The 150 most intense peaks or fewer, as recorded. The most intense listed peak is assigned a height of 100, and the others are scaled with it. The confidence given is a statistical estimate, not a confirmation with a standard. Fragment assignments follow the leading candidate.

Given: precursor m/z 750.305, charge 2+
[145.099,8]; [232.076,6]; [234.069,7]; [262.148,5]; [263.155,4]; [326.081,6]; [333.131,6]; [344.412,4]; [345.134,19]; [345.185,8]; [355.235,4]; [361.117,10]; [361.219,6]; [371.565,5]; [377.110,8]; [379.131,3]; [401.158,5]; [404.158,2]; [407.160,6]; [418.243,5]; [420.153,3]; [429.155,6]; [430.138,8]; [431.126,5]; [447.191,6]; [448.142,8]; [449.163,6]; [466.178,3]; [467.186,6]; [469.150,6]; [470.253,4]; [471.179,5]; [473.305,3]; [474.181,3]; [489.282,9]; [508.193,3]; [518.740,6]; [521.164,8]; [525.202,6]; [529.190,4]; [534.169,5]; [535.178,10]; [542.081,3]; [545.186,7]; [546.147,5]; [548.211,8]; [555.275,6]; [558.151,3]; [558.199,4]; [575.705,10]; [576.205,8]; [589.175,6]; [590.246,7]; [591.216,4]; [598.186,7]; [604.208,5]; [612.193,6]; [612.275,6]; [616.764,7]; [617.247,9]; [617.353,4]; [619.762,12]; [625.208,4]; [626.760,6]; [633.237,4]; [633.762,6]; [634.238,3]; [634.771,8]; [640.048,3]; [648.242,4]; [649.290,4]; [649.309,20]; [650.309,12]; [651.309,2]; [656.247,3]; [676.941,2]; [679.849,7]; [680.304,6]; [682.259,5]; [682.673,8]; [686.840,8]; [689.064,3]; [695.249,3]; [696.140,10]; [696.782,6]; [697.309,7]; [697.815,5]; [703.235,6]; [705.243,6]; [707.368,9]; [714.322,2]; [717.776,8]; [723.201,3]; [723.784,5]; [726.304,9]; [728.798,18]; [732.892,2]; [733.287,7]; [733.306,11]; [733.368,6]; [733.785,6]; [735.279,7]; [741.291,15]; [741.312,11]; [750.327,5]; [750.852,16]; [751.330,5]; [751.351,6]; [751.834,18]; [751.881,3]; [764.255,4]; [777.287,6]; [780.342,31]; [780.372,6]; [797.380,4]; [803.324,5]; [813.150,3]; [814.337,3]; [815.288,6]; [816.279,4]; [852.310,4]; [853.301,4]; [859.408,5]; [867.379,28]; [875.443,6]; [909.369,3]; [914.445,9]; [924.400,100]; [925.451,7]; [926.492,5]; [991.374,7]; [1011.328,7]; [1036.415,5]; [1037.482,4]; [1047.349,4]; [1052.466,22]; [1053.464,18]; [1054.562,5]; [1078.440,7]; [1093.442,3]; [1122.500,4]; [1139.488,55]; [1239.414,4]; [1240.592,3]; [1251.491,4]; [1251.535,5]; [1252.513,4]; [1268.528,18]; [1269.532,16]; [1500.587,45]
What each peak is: y2 +SR at 262.15, y3 +V at 361.22, y4 +G at 418.24, y5 +A at 489.28, y6 +C(cam) at 649.31, y7 +M at 780.34, y8 +S at 867.38, y9 +G at 924.40, y10 +Q at 1052.47, y11 +S at 1139.49, y12 +E at 1268.53, y12^2 at 634.77, b2 +AC(cam) at 232.08, b3 +E at 361.12, b4 +S at 448.14, b6 +QG at 633.24, b9 +SMC(cam) at 1011.33, y12-17 at 1251.49, b4-18 at 430.14, b5-18 at 558.20, b7-17 at 703.24, a4 at 420.15, p-18^2 at 741.29, int C(cam)ES at 377.11, int QGSM at 404.16, b6 isotope at 634.24, y6 isotope at 650.31, y6 2nd isotope at 651.31, y10 isotope at 1053.46, y12 isotope at 1269.53
Best match: AC(cam)ESQGSMC(cam)AGVSR 0.99
PTMs: carbamidomethylation on C2 and carbamidomethylation on C9
Chemical formula: C55H94N20O23S3
Calculated mass: 1498.5963 Da
Share of listed intensity explained: 37%
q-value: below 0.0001
Order not shown by the fragments: A1-C2, S13-R14

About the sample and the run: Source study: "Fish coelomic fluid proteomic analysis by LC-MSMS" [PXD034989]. Protein digestion was performed with trypsin. Instrument: timsTOF Pro.